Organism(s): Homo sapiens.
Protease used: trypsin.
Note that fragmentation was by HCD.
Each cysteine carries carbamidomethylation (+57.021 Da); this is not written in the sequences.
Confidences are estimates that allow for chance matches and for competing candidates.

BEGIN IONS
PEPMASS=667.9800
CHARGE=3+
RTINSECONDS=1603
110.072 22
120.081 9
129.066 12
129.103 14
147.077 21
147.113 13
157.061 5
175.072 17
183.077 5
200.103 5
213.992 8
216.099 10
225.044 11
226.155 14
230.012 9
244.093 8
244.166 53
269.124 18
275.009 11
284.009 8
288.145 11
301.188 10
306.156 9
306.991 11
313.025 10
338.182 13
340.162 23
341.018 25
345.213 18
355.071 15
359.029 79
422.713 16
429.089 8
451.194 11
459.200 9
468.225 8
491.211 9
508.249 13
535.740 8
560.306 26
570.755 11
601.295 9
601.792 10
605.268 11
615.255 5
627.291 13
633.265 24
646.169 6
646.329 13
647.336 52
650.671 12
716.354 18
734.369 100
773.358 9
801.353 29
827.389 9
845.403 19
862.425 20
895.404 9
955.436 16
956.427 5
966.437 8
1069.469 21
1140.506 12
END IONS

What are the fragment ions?
147.113 -> y1, 244.166 -> y2, 345.213 -> y3, 560.306 -> y5, 647.336 -> y6, 734.369 -> y7, 862.425 -> y8, 601.295 -> y12++, 175.072 -> b2, 633.265 -> b6, 801.353 -> b8, 955.436 -> b10, 1069.469 -> b11, 1140.506 -> b12, 570.755 -> b12++, 129.103 -> y1-H2O, 226.155 -> y2-H2O, 716.354 -> y7-H2O, 845.403 -> y8-NH3, 422.713 -> y8-H2O++, 157.061 -> b2-H2O, 244.093 -> b3-H2O, 615.255 -> b6-H2O, 147.077 -> a2, 605.268 -> a6, 773.358 -> a8, 200.103 -> int. AQ, 216.099 -> int. QS, 269.124 -> int. PGN, 306.156 -> int. HPA, 340.162 -> int. APGN, 459.200 -> int. SSFH, 508.249 -> int. PAPGNA, 110.072 -> imm. H, 120.081 -> imm. F, 601.792 -> y12++ M+1

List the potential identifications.
SSSSFHPAPGNAQSSSQTPK - firm, 99%

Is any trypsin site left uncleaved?
Zero missed sites.

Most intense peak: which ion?
Peak at m/z 734.369, assigned y7: the last 7 residues (SSSQTPK), charge 1+.

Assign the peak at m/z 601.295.
Ion: y12++. m/z: 601.295. Corresponds to the last 12 residues (PGNAQSSSQTPK), charge 2+.